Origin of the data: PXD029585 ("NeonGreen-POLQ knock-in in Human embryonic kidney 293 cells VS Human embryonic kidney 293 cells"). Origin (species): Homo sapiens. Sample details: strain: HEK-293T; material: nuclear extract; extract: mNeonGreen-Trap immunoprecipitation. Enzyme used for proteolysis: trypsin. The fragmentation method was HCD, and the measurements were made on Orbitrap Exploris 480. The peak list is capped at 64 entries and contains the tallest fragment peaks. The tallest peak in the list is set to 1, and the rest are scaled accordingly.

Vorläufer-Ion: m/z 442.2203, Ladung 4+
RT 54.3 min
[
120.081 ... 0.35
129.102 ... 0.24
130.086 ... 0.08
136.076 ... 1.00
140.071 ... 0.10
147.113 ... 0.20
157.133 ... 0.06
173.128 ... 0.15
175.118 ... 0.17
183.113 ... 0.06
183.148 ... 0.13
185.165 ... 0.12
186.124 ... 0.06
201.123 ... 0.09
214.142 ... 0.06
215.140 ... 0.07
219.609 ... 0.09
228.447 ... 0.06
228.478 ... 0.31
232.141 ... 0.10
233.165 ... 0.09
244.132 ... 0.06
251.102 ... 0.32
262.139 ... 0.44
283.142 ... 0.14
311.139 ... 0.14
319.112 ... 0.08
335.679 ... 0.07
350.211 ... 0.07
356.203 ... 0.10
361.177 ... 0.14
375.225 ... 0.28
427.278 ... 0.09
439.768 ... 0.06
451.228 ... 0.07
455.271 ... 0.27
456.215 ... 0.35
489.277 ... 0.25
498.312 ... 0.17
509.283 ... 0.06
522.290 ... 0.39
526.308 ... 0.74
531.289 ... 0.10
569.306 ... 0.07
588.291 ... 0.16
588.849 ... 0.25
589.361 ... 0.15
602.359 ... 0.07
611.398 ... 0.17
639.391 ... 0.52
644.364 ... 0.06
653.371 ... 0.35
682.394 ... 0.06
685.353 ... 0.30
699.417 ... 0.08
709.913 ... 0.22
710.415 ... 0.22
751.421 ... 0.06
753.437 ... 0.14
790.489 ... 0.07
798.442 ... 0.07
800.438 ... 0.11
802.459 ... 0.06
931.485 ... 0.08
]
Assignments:
120.081 imm(F)
136.076 imm(Y)
175.118 y1
201.123 a2
451.228 y3
588.291 y4
800.438 y6
931.485 y7
Candidate peptides:
* IDYEEGKMLVHFER (prob. 0.90)
Formula: C79H120N20O24S | Error: +0.9 ppm | Protein match: PHD finger protein 20-like protein 1 (PHF20L1, A8MW92) | Position in protein: 36-49 | Taxon: Homo sapiens | Neutral mass: 1764.852 Da | Order not shown by the fragments: I1-K7, L9-V10, F12-E13